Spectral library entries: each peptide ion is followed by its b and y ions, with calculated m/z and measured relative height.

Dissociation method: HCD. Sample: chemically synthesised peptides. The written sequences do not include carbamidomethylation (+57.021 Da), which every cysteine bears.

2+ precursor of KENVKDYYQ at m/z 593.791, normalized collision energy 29
147.08: 999 (y(1))
258.14: 70 (b(2))
310.14: 370 (y(2))
372.19: 40 (b(3))
439.22: 80 (b(7)^2)
471.26: 170 (b(4))
473.20: 50 (y(3))
520.76: 160 (b(8)^2)
588.23: 30 (y(4))
599.35: 120 (b(5))
714.38: 110 (b(6))
716.33: 190 (y(5))
815.39: 60 (y(6))
877.44: 180 (b(7))
929.44: 210 (y(7))
1040.50: 529 (b(8))
1058.48: 210 (y(8))

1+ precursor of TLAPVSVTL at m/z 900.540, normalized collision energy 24
233.15: 10 (y(2))
286.18: 40 (b(3))
383.23: 160 (b(4))
419.25: 20 (y(4))
482.30: 180 (b(5))
569.33: 130 (b(6))
615.37: 999 (y(6))
668.40: 539 (b(7))
686.41: 290 (y(7))
769.45: 180 (b(8))

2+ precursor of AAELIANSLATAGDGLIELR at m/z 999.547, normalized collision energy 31
143.08: 250 (b(2))
175.12: 160 (y(1))
272.12: 869 (b(3))
288.20: 330 (y(2))
385.21: 999 (b(4))
417.25: 210 (y(3))
498.29: 300 (b(5))
530.33: 130 (y(4))
569.33: 150 (b(6))
643.41: 20 (y(5))
683.37: 20 (b(7))
700.44: 659 (y(6))
770.40: 90 (b(8))
815.46: 90 (y(7))
872.48: 509 (y(8))
883.49: 30 (b(9))
943.52: 390 (y(9))
1044.57: 659 (y(10))
1115.61: 799 (y(11))
1228.69: 300 (y(12))
1315.72: 260 (y(13))
1429.76: 330 (y(14))
1500.80: 370 (y(15))
1613.89: 50 (y(16))

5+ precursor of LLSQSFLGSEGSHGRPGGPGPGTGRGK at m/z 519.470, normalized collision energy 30
147.11: 20 (y(1))
227.18: 190 (b(2))
314.21: 20 (b(3))
336.69: 40 (y(7)^2)
413.73: 10 (y(9)^2)
417.26: 20 (y(4))
463.25: 70 (y(15)^3)
492.26: 50 (y(16)^3)
511.27: 200 (y(17)^3)
518.30: 20 (y(5))
519.28: 220 (y(12)^2)
519.60: 30 (b(15)^3)
529.30: 30 (b(5))
554.28: 90 (y(18)^3)
575.33: 40 (y(6))
583.29: 180 (y(19)^3)
602.30: 999 (y(20)^3)
625.84: 140 (y(14)^2)
639.99: 589 (y(21)^3)
641.32: 50 (b(20)^3)
672.38: 20 (y(7))
676.37: 30 (b(6))
689.02: 170 (y(22)^3)
694.37: 100 (y(15)^2)
718.03: 440 (y(23)^3)
729.40: 20 (y(8))
737.88: 40 (y(16)^2)
766.40: 120 (y(17)^2)
789.72: 10 (y(25)^3)
830.92: 40 (y(18)^2)
874.43: 40 (y(19)^2)
902.94: 160 (y(20)^2)
959.49: 60 (y(21)^2)
1037.55: 10 (y(12))

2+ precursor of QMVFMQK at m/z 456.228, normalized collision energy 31
147.11: 470 (y(1))
260.11: 280 (b(2))
275.17: 300 (y(2))
277.14: 10 (y(4)^2)
326.68: 40 (y(5)^2)
359.17: 40 (b(3))
406.21: 559 (y(3))
506.24: 40 (b(4))
553.28: 999 (y(4))
637.28: 10 (b(5))
652.35: 589 (y(5))
765.34: 40 (b(6))
783.39: 80 (y(6))

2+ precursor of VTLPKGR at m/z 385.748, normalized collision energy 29
175.12: 40 (y(1))
201.12: 180 (b(2))
229.15: 240 (y(4)^2)
232.14: 30 (y(2))
285.69: 140 (y(5)^2)
336.21: 70 (y(6)^2)
360.24: 50 (y(3))
457.29: 999 (y(4))
570.37: 280 (y(5))
671.42: 220 (y(6))

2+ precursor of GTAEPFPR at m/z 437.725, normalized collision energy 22
159.08: 110 (b(2))
230.11: 60 (b(3))
258.65: 180 (y(4)^2)
272.17: 40 (y(2))
358.69: 30 (y(6)^2)
359.16: 170 (b(4))
419.24: 20 (y(3))
516.29: 999 (y(4))
645.34: 130 (y(5))
716.37: 210 (y(6))

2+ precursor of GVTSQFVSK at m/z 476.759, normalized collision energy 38
147.11: 410 (y(1))
157.10: 639 (b(2))
234.14: 999 (y(2))
258.14: 130 (b(3))
333.21: 609 (y(3))
348.19: 40 (y(6)^2)
480.28: 529 (y(4))
608.34: 170 (y(5))
695.37: 519 (y(6))
796.42: 490 (y(7))
806.40: 60 (b(8))

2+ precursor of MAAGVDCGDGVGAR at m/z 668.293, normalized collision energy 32
175.12: 70 (y(1))
203.08: 400 (b(2))
246.16: 20 (y(2))
274.12: 180 (b(3))
303.18: 140 (y(3))
331.14: 170 (b(4))
396.18: 30 (y(8)^2)
430.21: 30 (b(5))
453.69: 30 (y(9)^2)
459.27: 380 (y(5))
503.22: 20 (y(10)^2)
531.74: 20 (y(11)^2)
545.24: 20 (b(6))
567.25: 60 (y(12)^2)
574.29: 60 (y(6))
631.32: 300 (y(7))
791.35: 460 (y(8))
906.37: 999 (y(9))
1005.44: 160 (y(10))
1062.46: 430 (y(11))
1133.50: 300 (y(12))
1204.54: 70 (y(13))